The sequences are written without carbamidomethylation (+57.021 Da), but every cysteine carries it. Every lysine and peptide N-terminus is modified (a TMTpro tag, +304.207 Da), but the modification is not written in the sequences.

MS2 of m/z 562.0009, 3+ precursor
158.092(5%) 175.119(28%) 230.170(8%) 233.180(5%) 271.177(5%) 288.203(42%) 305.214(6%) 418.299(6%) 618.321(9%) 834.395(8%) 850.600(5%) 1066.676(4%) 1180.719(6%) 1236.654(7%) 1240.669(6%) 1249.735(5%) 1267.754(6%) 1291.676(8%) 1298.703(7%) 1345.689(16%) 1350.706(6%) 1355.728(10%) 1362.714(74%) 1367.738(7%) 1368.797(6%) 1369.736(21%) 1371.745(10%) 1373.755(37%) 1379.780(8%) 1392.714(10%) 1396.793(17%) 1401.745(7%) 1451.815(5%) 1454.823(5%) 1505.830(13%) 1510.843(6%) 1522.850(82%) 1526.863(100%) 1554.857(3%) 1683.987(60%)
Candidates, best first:
1) LKSENSEIR, 99%
Modified residues: only the fixed ones
Precursor error: -0.2 ppm
Share of listed intensity explained: 32%
Bond coverage: 7 of 8
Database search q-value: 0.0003
Protein's organism: Python bivittatus
Annotation: y1-NH3 at 158.092, y1 at 175.119, y2-NH3 at 271.177, y2 at 288.203, cleaved tag at 305.214, b1 at 418.299, y5 at 618.321, y7 at 834.395, b2 at 850.600, b4 at 1066.676, b5 at 1180.719, b6-H2O at 1249.735, b6 at 1267.754, a7 at 1368.797, b7 at 1396.793, precursor at 1683.987

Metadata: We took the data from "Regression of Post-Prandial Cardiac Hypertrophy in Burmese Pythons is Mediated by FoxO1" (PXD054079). The sample was obtained from Python bivittatus. Sample conditions: material: heart ventricle tissue; mixed: pooled feeding timepoints (TMT multiplex). Digestion protease: trypsin. Measured on Q Exactive HF-X. The peak lists were processed by MaxQuant, which moves fragments of known charge to their 1+ m/z.